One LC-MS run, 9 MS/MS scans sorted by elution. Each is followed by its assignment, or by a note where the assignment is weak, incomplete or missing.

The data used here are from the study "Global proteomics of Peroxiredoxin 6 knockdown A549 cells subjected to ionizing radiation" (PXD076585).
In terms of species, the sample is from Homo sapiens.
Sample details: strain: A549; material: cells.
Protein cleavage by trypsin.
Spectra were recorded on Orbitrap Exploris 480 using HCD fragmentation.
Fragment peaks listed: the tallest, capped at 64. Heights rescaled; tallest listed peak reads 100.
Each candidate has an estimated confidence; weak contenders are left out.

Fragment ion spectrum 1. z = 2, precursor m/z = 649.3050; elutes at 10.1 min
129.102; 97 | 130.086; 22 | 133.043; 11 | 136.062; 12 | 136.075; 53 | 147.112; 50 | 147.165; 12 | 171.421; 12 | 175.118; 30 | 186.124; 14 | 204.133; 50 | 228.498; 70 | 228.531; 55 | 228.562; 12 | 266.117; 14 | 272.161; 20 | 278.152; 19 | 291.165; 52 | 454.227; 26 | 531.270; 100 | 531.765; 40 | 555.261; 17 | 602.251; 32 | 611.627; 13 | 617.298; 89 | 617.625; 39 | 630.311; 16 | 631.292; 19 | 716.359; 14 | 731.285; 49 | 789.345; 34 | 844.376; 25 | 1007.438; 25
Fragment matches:
m/z 147.112: y1 +K
m/z 204.133: y2 +G
m/z 291.165: y3 +S
m/z 454.227: y4 +Y
m/z 602.251: b5
m/z 731.285: b6 +E
m/z 844.376: b7 +I
m/z 1007.438: b8 +Y
m/z 129.102: y1-H2O
m/z 130.086: y1-NH3
m/z 186.124: y2-H2O
m/z 136.075: immonium Y
Putative peptide: RDNTN[Deamidated]EIYSGK
Estimated confidence: 65%
Competing matches: RDN[Deamidated]TNEIYSGK (confidence 30%)
The fragments leave the site open.

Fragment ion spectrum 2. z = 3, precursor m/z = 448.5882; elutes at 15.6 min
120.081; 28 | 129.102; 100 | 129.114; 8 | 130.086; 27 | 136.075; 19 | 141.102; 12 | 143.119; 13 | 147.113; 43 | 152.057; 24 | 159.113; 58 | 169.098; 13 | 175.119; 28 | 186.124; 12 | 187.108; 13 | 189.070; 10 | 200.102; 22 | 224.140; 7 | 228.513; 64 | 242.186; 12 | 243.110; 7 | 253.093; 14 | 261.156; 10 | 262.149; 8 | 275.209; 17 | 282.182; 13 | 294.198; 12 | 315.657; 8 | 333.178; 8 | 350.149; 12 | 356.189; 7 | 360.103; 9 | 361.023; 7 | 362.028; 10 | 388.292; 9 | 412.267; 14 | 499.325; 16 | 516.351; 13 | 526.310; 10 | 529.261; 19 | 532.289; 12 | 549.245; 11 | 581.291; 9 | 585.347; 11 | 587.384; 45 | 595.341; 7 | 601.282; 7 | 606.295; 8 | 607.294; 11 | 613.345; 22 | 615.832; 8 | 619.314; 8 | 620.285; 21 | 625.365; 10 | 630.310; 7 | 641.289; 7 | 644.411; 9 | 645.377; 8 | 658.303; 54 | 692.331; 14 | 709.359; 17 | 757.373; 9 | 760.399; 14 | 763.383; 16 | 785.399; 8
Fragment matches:
m/z 147.113: y1 +K
m/z 275.209: y2 +K
m/z 388.292: y3 +L
m/z 516.351: y4 +Q
m/z 587.384: y5 +A
m/z 294.198: y5++
m/z 615.832: y10++
m/z 242.186: b2 +LK
m/z 529.261: b4 +D[Carbamidomethyl]D
m/z 658.303: b5 +E
m/z 757.373: b6 +V
m/z 129.102: y1-H2O
m/z 130.086: y1-NH3
m/z 499.325: y4-NH3
m/z 630.310: a5
Putative peptide: LKD[Carbamidomethyl]DEVAQLKK
Estimated confidence: 25%
Competing matches: LKDD[Carbamidomethyl]EVAQLKK (confidence 25%); LK[Carbamidomethyl]DDEVAQLKK (confidence 15%); [Carbamidomethyl]-LKDDEVAQLKK (confidence 5%); something else (confidence 30%)
The fragments leave the site open.

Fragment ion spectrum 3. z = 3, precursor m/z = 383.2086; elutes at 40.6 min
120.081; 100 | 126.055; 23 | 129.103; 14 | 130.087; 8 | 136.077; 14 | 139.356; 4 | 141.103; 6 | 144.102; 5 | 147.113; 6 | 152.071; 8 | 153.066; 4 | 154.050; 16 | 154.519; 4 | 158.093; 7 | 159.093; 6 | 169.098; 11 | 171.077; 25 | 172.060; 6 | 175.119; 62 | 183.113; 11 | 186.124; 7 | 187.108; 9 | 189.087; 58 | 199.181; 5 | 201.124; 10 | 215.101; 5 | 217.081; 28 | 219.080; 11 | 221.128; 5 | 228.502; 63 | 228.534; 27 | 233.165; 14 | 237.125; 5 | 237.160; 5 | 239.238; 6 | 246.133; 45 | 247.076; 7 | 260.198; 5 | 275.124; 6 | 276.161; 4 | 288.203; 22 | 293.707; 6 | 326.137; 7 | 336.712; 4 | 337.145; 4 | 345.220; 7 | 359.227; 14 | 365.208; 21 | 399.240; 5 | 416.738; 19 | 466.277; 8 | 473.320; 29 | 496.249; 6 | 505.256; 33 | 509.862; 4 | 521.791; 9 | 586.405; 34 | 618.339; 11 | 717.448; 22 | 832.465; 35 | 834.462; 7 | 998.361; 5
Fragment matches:
m/z 175.119: y1 +R
m/z 288.203: y2 +I
m/z 473.320: y3 +K[Carbamidomethyl]
m/z 237.160: y3++
m/z 586.405: y4 +L
m/z 293.707: y4++
m/z 717.448: y5 +M
m/z 359.227: y5++
m/z 832.465: y6 +D
m/z 416.738: y6++
m/z 466.277: y7++ +V
m/z 217.081: b2 +SE
m/z 158.093: y1-NH3
m/z 521.791: y8-H2O++
m/z 189.087: a2
Putative peptide: SEVDMLK[Carbamidomethyl]IR
Estimated confidence: 75%
Competing matches: something else (confidence 25%)

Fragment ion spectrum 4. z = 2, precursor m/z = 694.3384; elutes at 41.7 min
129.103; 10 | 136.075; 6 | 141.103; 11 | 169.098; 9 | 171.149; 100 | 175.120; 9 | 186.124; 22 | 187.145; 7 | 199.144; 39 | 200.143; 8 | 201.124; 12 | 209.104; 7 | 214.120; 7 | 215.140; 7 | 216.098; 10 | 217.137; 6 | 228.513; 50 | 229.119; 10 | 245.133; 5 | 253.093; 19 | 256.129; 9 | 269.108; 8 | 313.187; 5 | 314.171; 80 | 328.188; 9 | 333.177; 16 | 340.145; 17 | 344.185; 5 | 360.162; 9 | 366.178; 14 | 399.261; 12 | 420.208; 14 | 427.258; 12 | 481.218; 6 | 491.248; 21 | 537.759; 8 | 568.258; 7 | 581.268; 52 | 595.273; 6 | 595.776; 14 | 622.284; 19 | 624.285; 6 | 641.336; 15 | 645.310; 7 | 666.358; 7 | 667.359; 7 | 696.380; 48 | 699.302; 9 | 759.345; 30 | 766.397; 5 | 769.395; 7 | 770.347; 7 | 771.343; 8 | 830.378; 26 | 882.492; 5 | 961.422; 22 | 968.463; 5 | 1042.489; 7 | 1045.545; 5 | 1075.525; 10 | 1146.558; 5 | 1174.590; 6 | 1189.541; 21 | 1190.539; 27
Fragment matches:
m/z 333.177: y2 +K[Carbamidomethyl]E
m/z 420.208: y3 +S
m/z 491.248: y4 +A
m/z 622.284: y5 +M
m/z 759.345: y6 +H
m/z 830.378: y7 +A
m/z 961.422: y8 +M
m/z 481.218: y8++
m/z 537.759: y9++ +L
m/z 1189.541: y10 +D
m/z 595.273: y10++
m/z 199.144: b2 +VV
m/z 314.171: b3 +D
m/z 427.258: b4 +L
m/z 766.397: b7 +MAH
m/z 968.463: b9 +MA
m/z 171.149: a2
m/z 399.261: a4
m/z 201.124: DL-CO internal
m/z 209.104: AH internal
m/z 217.137: LM-CO internal
m/z 229.119: DL internal
m/z 245.133: LM internal
m/z 269.108: HM internal
m/z 328.188: VDL internal
m/z 340.145: MAH internal
m/z 360.162: DLM internal
m/z 1190.539: y10 M+1
Putative peptide: VVDLMAHMASK[Carbamidomethyl]E
Estimated confidence: 70%
Competing matches: VVDLMAHMASKE[Carbamidomethyl] (confidence 5%); something else (confidence 25%)
The fragments leave the site open.

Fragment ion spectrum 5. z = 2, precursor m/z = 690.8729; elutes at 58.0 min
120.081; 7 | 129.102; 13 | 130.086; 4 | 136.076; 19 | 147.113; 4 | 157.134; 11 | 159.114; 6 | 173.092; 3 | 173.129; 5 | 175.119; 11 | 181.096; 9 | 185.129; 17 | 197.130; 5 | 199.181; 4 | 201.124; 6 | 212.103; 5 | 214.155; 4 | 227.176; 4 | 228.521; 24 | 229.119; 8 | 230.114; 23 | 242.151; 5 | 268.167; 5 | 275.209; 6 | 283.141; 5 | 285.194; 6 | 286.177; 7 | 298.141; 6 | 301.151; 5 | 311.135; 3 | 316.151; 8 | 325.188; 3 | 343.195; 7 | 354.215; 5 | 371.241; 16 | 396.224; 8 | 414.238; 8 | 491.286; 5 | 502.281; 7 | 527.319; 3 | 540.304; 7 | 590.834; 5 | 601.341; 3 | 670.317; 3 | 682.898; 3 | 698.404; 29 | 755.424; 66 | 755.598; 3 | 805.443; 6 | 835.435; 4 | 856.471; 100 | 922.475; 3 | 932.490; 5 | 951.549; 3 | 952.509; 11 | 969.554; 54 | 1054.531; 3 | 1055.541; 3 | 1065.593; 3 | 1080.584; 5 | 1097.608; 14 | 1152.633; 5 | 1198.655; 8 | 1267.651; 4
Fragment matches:
m/z 147.113: y1 +K
m/z 275.209: y2 +K
m/z 491.286: y4 +TD
m/z 805.443: y7 +NTV
m/z 952.509: y8 +F
m/z 1065.593: y9 +L
m/z 1152.633: y10 +S
m/z 1267.651: y11 +D
m/z 229.119: b2 +ID
m/z 316.151: b3 +S
m/z 129.102: y1-H2O
m/z 130.086: y1-NH3
m/z 298.141: b3-H2O
m/z 201.124: a2
m/z 120.081: immonium F
Putative peptide: IDSLFNTVTDKK
Estimated confidence: 90%

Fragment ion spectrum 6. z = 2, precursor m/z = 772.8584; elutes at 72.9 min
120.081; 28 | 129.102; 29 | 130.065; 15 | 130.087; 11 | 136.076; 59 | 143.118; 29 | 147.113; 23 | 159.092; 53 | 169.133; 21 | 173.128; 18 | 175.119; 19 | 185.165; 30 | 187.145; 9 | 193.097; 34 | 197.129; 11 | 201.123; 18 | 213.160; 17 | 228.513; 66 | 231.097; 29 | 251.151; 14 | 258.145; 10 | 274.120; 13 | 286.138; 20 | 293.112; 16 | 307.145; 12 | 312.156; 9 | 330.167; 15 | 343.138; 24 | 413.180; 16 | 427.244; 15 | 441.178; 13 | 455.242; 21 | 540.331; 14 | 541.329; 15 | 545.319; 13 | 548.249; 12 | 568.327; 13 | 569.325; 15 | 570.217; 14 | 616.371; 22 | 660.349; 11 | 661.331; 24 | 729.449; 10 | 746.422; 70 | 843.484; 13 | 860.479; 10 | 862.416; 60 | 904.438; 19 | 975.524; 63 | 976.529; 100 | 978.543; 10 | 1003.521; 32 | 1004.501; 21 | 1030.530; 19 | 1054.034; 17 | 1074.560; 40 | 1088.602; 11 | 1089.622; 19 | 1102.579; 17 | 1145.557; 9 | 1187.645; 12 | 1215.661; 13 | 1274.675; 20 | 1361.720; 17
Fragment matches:
m/z 147.113: y1 +K
m/z 307.145: y2 +C[Carbamidomethyl]
m/z 862.416: y7
m/z 441.178: b3 +[Carbamidomethyl]-YGY
m/z 570.217: b4 +E
m/z 129.102: y1-H2O
m/z 130.087: y1-NH3
m/z 193.097: a1
m/z 413.180: a3
m/z 136.076: immonium Y
Putative peptide: [Carbamidomethyl]-YGYEIPVDMLC[Carbamidomethyl]K
Estimated confidence: 35%
Competing matches: something else (confidence 65%)

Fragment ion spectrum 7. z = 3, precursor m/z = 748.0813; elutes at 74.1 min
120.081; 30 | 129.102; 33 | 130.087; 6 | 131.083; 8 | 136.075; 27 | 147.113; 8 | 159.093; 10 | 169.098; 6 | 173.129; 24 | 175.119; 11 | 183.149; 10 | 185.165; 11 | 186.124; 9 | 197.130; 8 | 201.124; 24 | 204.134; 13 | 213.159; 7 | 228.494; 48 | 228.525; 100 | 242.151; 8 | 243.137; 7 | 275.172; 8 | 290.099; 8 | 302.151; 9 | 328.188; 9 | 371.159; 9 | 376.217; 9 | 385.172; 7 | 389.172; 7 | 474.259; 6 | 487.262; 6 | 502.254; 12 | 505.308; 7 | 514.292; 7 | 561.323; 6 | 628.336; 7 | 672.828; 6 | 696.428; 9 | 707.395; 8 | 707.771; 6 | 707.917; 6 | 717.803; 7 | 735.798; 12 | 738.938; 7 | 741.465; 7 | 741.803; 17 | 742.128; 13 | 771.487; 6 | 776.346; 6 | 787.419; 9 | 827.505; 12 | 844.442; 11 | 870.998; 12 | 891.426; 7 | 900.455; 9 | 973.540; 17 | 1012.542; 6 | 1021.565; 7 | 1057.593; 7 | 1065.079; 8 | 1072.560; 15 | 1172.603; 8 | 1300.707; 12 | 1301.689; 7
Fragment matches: no assignments
Putative peptide: no peptide assigned

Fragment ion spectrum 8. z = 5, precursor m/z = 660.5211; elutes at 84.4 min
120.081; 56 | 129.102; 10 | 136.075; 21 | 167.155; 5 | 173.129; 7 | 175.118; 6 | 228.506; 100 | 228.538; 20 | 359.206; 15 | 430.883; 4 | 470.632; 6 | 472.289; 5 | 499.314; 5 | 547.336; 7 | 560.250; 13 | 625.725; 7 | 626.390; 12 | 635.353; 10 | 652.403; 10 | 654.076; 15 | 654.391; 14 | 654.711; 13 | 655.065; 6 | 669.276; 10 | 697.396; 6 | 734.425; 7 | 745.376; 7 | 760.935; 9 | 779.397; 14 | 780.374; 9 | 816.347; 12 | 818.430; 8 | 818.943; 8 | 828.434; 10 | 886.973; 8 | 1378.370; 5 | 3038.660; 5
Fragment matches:
m/z 175.118: y1 +R
m/z 359.206: y3 +PS
m/z 472.289: y4 +I
m/z 635.353: y5 +Y
m/z 734.425: y6 +V
m/z 760.935: y13++
m/z 818.430: y14++ +N[Deamidated]
m/z 886.973: y15++ +H
m/z 779.397: y20+++
m/z 669.276: b6
m/z 816.347: b7 +F
m/z 120.081: immonium F
m/z 136.075: immonium Y
Putative peptide: LDHSTDFFSEAFEHN[Deamidated]GRPYSLLVYIPSR
Estimated confidence: 85%
Competing matches: something else (confidence 15%)

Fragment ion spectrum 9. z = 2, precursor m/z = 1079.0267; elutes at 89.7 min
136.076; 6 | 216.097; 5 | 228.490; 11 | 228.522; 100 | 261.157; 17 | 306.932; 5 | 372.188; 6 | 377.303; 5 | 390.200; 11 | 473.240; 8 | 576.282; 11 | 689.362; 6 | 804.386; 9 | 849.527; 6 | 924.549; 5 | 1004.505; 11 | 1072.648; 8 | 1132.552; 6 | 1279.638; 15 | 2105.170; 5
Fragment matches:
m/z 261.157: y2 +GK[Carbamidomethyl]
m/z 390.200: y3 +E
m/z 576.282: y4 +W
m/z 689.362: y5 +L
m/z 804.386: y6 +D
m/z 1004.505: y8 +TV
m/z 1132.552: y9 +Q
m/z 1279.638: y10 +F
m/z 372.188: y3-H2O
m/z 136.076: immonium Y
Putative peptide: YGINTTDIFQTVDLWEGK[Carbamidomethyl]
Estimated confidence: 35%
Competing matches: something else (confidence 65%)